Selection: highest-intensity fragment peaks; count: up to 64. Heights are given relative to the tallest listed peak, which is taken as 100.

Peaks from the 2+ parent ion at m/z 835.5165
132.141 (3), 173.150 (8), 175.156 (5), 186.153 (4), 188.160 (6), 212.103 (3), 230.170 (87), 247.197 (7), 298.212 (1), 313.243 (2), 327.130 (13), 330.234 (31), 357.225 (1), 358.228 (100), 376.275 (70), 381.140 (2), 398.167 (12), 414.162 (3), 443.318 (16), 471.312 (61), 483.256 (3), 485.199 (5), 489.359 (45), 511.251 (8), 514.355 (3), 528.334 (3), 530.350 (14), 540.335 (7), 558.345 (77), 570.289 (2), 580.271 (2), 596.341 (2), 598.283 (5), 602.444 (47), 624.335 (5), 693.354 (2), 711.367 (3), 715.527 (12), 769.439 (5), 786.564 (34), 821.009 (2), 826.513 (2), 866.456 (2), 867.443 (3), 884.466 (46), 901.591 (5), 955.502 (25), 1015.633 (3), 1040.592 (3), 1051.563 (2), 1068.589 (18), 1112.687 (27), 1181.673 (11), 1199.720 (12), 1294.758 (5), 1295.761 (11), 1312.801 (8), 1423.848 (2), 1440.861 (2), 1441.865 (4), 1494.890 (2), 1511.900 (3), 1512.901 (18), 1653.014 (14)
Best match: [TMT6plex]-QLSPNDAILLK[TMT6plex] (0.99)
Formula: C70[13C]8H134N16[15N]2O21
Calculated monoisotopic mass: 1669.0180 Da
Precursor mass error: +0.3 ppm
Matched intensity: 87%
Backbone bonds with an ion: 10 of 10
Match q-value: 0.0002
Organism: Staphylococcus aureus
Residues the ladder does not order: none
Annotation: 358.228 -> b1 | 230.170 -> whole tag | 558.345 -> b3 | 376.275 -> y1 | 471.312 -> b2 | 602.444 -> y3 | 884.466 -> b6 | 489.359 -> y2 | 786.564 -> y5 | 330.234 -> a1 | 1112.687 -> y8 | 955.502 -> b7 | 1068.589 -> b8 | 443.318 -> a2 | 530.350 -> a3 | 327.130 -> PND internal | 398.167 -> PNDA internal | 715.527 -> y4 | 1199.720 -> y9 | 1181.673 -> b9 | 511.251 -> PNDAI internal | 1312.801 -> y10 | 540.335 -> b3-H2O | 901.591 -> y6 | 624.335 -> PNDAIL internal | 1294.758 -> b10 | 769.439 -> b5 | 1040.592 -> a8 | 867.443 -> b6-NH3 | 212.103 -> PN internal | 1015.633 -> y7 | 414.162 -> SPND internal | 866.456 -> b6-H2O | 826.513 -> prec-H2O++ | 1051.563 -> b8-NH3 | 298.212 -> AIL internal

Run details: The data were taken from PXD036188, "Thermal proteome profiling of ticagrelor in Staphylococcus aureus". Organism: Staphylococcus aureus. Two-dimensional thermal proteome profiling (temperature and ticagrelor concentration) was used to find proteins whose stability or abundance changes when Staphylococcus aureus lysate or live cells are exposed to the antiplatelet drug ticagrelor. This was part of a study of drug combinations in Gram-positive bacteria, where ticagrelor synergised with cationic antibiotics. The sample: tmt mix: ticagrelor doses and temperatures (2D thermal proteome profiling). Enzymatic digestion was performed using trypsin. The data come from Q Exactive.